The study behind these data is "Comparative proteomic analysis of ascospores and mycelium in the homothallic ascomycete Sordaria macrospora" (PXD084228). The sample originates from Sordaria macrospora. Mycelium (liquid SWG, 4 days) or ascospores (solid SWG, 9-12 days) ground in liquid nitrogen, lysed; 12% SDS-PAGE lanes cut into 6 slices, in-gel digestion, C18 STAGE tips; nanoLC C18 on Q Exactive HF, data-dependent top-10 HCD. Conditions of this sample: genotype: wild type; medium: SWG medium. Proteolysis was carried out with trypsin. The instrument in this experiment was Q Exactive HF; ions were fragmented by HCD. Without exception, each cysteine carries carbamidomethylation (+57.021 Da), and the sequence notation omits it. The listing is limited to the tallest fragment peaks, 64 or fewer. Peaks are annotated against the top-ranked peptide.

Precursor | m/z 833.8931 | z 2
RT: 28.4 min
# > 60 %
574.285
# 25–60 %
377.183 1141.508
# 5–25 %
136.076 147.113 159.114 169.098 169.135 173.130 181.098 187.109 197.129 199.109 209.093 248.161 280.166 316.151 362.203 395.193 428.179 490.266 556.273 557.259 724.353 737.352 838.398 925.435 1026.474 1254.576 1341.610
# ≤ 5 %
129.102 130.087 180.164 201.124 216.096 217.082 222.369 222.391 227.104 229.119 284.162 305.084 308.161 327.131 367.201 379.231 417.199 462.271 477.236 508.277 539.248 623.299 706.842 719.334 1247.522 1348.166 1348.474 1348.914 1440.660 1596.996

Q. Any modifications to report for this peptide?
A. No modifications to list.

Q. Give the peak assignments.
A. 129.102: y1-H2O, 130.087: y1-NH3, 136.076: immonium Y, 147.113: y1, 159.114: internal-VS-CO, 169.098: internal-VS-H2O, 169.135: internal-PV-CO, 173.130: internal-SL-CO, 187.109: internal-VS, 197.129: internal-PV, 199.109: a2, 201.124: internal-SL, 209.093: b2-H2O, 216.096: internal-NT, 217.082: internal-DT, 227.104: b2, 229.119: internal-LD, 248.161: y2, 284.162: internal-PVS, 308.161: b3-H2O, 316.151: internal-SLD, 327.131: internal-PDN, 362.203: y3, 395.193: b4-H2O, 417.199: internal-SLDT, 428.179: internal-PDNT, 477.236: y4, 508.277: b5-H2O, 556.273: y5-H2O, 557.259: y5-NH3, 574.285: y5, 623.299: b6-H2O, 719.334: y6-H2O, 724.353: b7-H2O, 737.352: y6, 838.398: y7, 925.435: y8, 1026.474: y9, 1141.508: y10, 1254.576: y11, 1341.610: y12, 1440.660: y13

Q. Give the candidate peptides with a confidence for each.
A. EPVSLDTSTYPDNTK (prob. 99%)

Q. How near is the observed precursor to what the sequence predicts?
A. The m/z calculates to 833.8940, so the error is -1.0 ppm.

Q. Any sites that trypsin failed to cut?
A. Missed sites: 0.

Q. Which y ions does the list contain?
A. y1, y2, y3, y4, y5, y6, y7, y8, y9, y10, y11, y12 and y13.